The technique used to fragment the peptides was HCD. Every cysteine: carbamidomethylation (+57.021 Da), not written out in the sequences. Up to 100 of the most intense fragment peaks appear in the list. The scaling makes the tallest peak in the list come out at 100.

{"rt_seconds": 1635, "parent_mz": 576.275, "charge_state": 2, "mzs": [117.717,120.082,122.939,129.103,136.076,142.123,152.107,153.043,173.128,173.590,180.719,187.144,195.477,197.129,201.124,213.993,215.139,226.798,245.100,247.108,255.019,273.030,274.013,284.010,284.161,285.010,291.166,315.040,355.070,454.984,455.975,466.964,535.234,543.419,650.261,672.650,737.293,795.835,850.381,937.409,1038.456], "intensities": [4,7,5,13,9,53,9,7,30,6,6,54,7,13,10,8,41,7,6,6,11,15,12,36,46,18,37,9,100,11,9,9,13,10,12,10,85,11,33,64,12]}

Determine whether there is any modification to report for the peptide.
No, there is none to report.

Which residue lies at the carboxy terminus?
K (lysine).

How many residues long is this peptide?
The peptide has 11 residues.

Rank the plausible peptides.
- LTSLSDEDSGK [99%]

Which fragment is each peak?
y_1-H2O: 129.103
internal SL-CO: 173.128
a_2: 187.144
b_2-H2O: 197.129
internal SL: 201.124
b_2: 215.139
b_3-H2O: 284.161
y_3: 291.166
y_5: 535.234
y_6: 650.261
y_7: 737.293
y_8: 850.381
y_9: 937.409
y_10: 1038.456

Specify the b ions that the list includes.
b2.

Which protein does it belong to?
Zinc finger protein SNAI1 (SNAI1, O95863), residues 88 to 98.

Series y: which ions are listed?
y3, y5, y6, y7, y8, y9 and y10.